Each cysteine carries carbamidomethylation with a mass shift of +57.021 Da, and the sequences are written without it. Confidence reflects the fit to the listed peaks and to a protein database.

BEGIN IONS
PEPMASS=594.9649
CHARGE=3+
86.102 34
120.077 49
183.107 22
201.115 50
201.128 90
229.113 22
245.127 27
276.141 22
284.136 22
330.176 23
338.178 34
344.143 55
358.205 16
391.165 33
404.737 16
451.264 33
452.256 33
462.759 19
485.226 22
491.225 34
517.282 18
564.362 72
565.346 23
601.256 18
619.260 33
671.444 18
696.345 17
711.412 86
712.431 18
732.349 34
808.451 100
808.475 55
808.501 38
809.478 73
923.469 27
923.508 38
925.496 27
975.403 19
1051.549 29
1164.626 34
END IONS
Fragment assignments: 120.077 [F immonium], 229.113 [b2], 338.178 [y2], 344.143 [b3], 404.737 [y6^2], 451.264 [y3], 517.282 [y8-H2O^2], 601.256 [b5-H2O], 619.260 [b5], 711.412 [y5], 732.349 [b6], 808.475 [y6], 923.508 [y7], 1051.549 [y8], 1164.626 [y9]
Peptide candidates:
1. DLDFQLQDPFLLYR (high)
Bond coverage: 9 of 13; Protein: mRNA-decapping enzyme 1B (DCP1B, Q8IZD4); Residues: 90-103; Precursor neutral mass: 1781.873 Da; Stretches of unproven order: D1-L2, F4-Q5, F10-L11, Y13-R14

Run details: Sample source (organism): Homo sapiens. The sample: strain: 201B7 induced pluripotent stem cell line (passage 32); material: cell lysate tryptic digest. Enzyme: trypsin. The instrument in this experiment was TripleTOF 5600.